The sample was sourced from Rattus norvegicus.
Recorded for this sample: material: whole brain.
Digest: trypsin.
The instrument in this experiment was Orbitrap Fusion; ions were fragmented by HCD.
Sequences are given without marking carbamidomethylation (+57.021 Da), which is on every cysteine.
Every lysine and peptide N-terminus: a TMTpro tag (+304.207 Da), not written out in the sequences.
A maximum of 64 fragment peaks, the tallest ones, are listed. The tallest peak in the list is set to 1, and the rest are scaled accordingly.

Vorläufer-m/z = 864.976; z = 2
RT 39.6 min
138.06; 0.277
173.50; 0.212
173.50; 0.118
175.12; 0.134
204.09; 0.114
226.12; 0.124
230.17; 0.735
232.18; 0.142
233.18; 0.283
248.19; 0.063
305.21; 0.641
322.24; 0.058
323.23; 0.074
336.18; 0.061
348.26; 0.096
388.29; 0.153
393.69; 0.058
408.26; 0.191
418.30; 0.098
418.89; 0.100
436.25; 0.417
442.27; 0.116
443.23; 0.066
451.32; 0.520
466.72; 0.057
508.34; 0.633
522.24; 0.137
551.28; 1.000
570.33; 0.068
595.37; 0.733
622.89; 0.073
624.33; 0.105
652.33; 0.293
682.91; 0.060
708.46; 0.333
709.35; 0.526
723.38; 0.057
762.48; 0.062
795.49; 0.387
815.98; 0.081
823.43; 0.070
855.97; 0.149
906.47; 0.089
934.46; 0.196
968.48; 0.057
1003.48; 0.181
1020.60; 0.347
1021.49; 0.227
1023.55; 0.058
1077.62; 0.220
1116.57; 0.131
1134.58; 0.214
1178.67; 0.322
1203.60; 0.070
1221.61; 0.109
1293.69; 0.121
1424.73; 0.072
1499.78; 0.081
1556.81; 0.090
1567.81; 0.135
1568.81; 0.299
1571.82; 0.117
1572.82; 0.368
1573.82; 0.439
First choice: MDTGPQSLSGK
Confidence: 99%
Molecular formula: C61[13C]14H127N15[15N]4O24S; Theoretical neutral mass: 1727.9373 Da; Bonds covered: 9 of 10; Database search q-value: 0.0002; From protein: General transcription factor IIF subunit 1 (Gtf2f1, Q6AY96); Residues: 425-435; Protein's organism: Rattus norvegicus; Measured neutral mass: 1727.937 Da
Peak annotations: 451.32 (y1) | 508.34 (y2) | 595.37 (y3) | 708.46 (y4) | 795.49 (y5) | 1020.60 (y7) | 1077.62 (y8) | 1178.67 (y9) | 1293.69 (y10) | 436.25 (b1) | 551.28 (b2) | 652.33 (b3) | 709.35 (b4) | 934.46 (b6) | 1021.49 (b7) | 1134.58 (b8) | 1221.61 (b9) | 1003.48 (b7-H2O) | 1116.57 (b8-H2O) | 1203.60 (b9-H2O) | 408.26 (a1) | 624.33 (a3) | 906.47 (a6) | 855.97 (precursor-H2O++) | 226.12 (int. PQ) | 305.21 (tag ion)